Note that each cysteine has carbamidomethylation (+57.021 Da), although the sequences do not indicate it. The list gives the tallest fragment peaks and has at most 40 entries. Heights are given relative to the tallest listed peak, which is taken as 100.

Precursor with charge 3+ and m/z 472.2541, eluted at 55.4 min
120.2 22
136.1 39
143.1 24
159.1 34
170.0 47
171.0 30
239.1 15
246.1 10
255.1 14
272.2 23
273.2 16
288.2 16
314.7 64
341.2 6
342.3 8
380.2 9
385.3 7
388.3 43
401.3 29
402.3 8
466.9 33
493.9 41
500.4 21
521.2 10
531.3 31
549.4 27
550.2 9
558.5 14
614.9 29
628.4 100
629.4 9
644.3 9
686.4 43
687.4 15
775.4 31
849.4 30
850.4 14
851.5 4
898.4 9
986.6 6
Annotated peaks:
288.2,y2 +IR
401.3,y3 +L
500.4,y4 +V
686.4,y6 +GE
849.4,y7 +Y
986.6,y8 +H
493.9,y8²⁺
558.5,y9²⁺ +E
614.9,y10²⁺ +I
549.4,y9-H2O²⁺
272.2,a2
136.1,imm. Y
159.1,imm. W
402.3,y3 13C
687.4,y6 13C
850.4,y7 13C
Best hit: WIEHYGEVLIR
Conf.: near certain
Modifications: none | Molecular formula: C67H99N17O17 | Theoretical neutral mass: 1413.7405 Da | Precursor mass error: -0.0 ppm | Explained intensity: 41% | Species: Mus musculus | Residues the ladder does not order: G6-E7, I10-R11

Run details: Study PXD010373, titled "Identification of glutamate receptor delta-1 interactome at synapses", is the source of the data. The sample was sourced from Mus musculus. Recorded for this sample: strain: Swiss; material: brain synaptic membrane fraction; time: postnatal day 15; extract: immunoprecipitation, on-bead tryptic digest. Protein cleavage by trypsin. MS2 spectra: HCD, acquired on Orbitrap Fusion Lumos. The fragment scans are low resolution (about ±0.5 m/z).